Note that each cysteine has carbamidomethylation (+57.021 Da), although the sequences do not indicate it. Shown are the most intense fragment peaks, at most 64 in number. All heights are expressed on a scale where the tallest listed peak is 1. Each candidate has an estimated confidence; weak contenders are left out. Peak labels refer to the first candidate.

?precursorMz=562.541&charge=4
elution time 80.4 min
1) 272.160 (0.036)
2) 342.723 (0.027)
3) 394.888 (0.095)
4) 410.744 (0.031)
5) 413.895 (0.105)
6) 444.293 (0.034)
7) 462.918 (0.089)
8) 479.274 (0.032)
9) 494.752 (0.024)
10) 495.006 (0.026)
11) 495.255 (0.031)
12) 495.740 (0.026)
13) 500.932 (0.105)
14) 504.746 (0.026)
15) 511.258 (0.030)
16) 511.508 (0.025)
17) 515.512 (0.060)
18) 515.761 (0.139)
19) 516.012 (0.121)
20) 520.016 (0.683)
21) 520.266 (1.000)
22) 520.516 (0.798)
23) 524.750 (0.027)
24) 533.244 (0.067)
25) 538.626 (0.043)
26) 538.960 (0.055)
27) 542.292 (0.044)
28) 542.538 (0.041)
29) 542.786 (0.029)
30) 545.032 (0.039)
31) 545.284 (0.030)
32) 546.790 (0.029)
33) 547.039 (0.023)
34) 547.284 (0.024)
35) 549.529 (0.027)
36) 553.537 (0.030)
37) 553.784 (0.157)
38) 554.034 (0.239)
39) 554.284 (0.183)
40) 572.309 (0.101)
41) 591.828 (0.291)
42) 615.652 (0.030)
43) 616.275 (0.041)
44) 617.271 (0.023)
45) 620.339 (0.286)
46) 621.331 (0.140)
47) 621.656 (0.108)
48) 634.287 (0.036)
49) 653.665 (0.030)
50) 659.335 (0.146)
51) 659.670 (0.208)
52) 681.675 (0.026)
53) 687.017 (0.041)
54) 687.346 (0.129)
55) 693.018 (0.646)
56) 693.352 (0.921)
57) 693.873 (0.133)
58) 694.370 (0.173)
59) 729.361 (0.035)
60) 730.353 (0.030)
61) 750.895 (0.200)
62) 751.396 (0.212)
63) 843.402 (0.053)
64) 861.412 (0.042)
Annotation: 444.293 = y(4), 410.744 = y(8)++, 479.274 = y(9)++, 591.828 = y(11)++, 394.888 = y(11)+++, 620.339 = y(12)++, 413.895 = y(12)+++, 693.873 = y(13)++, 462.918 = y(13)+++, 750.895 = y(14)++, 500.932 = y(14)+++, 538.626 = y(15)+++, 572.309 = y(16)+++, 659.335 = y(18)+++, 494.752 = y(18)++++, 693.018 = y(19)+++, 520.016 = y(19)++++, 272.160 = b(3), 533.244 = b(5), 634.287 = b(6), 861.412 = b(8), 616.275 = b(6)-H2O, 729.361 = b(7)-H2O, 843.402 = b(8)-H2O, 495.006 = y(18)++++ isotope, 495.255 = y(18)++++ 2nd isotope, 520.266 = y(19)++++ isotope, 520.516 = y(19)++++ 2nd isotope, 538.960 = y(15)+++ isotope, 659.670 = y(18)+++ isotope, 693.352 = y(19)+++ isotope, 694.370 = y(13)++ isotope, 751.396 = y(14)++ isotope
Call: AVTNM(ox)TLNFGPQHPAAHGVLR [confident]
Theoretical neutral mass: 2246.1379 Da | Share of listed intensity explained: 78% | Cleavages seen: 11 of 20 | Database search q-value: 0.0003 | Protein: NADH dehydrogenase [ubiquinone] iron-sulfur protein 2, mitochondrial (Ndufs2, Q91WD5) | Measured neutral mass: 2246.135 Da | Order not shown by the fragments: A1-V2, N4-M5, P11-Q12, P14-H17, G18-R21

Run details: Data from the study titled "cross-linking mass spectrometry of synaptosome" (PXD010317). The analysed material came from Mus musculus. The sample: run type: fraction series; strain: C57BL/6; material: hippocampus; extract: synaptosome fraction; treatment: DSSO cross-linking; fraction: SCX fraction 17. The digesting enzyme was trypsin. The instrument was LTQ Orbitrap Elite, and the fragmentation method was CID.